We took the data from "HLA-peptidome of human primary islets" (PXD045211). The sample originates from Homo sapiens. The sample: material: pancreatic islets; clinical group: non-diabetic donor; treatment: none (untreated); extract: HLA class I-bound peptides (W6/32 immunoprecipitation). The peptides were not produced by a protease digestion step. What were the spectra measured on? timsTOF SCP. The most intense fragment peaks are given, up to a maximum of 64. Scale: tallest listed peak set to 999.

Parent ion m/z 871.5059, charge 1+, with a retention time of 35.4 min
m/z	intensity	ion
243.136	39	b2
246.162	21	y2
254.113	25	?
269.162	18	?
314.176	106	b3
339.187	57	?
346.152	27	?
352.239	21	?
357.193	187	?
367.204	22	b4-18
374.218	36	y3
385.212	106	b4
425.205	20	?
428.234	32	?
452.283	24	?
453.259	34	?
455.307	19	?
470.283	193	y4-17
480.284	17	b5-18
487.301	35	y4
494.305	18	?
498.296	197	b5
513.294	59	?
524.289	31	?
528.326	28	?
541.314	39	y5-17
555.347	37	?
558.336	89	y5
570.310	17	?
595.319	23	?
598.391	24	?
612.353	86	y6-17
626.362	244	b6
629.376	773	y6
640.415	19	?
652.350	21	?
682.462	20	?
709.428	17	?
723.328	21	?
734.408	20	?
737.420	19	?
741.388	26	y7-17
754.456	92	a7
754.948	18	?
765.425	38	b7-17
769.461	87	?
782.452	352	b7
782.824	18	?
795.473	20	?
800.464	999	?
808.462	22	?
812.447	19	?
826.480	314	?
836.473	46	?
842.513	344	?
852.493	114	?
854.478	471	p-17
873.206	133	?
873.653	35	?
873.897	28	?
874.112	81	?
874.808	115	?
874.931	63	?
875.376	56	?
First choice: LEAALQRA, probability 0.99
Mods: none
Chemical formula: C37H66N12O12
Precursor mass error: +7.2 ppm
Explained intensity: 47%
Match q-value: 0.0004
Order taken from the database: L1-E2